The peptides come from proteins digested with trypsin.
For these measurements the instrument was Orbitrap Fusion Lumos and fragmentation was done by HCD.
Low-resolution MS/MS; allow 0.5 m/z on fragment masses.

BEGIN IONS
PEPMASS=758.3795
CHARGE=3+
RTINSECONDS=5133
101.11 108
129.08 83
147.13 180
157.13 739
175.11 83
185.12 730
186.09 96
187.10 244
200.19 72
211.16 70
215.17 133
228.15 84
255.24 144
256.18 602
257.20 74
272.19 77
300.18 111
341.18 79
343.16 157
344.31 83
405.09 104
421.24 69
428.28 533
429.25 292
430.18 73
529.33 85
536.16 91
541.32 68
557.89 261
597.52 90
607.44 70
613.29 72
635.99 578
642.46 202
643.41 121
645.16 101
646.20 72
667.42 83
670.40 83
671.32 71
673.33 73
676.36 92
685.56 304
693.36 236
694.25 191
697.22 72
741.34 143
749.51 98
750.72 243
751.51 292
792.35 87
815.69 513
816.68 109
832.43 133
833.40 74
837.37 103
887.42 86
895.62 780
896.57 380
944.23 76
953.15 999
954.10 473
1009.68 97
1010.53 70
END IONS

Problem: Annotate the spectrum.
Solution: 175.11: y1 +R; 832.43: y8; 529.33: y10 2+ +PK; 557.89: y11 2+ +G; 607.44: y12 2+ +V; 685.56: y14 2+ +VG; 750.72: y15 2+ +M; 815.69: y16 2+ +E; 895.62: y17 2+ +C(cam); 597.52: y17 3+; 953.15: y18 2+ +D; 1009.68: y19 2+ +L; 697.22: y20 3+ +A; 185.12: b2 +AL; 256.18: b3 +A; 300.18: y3-NH3; 341.18: a4; 157.13: a2 or y1-H2O; 228.15: a3 or y2-H2O; 635.99: y13 2+ or y18 3+; 833.40: y8 M+1

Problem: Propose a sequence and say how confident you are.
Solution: ALALDC(cam)EMVGVGPKGEESIAAR (prob. 99%)

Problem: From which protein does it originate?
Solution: RNA exonuclease 4 (Rexo4, Q6PAQ4), residues 253 to 274.

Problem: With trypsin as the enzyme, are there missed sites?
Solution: The number of missed sites is 1: after K14.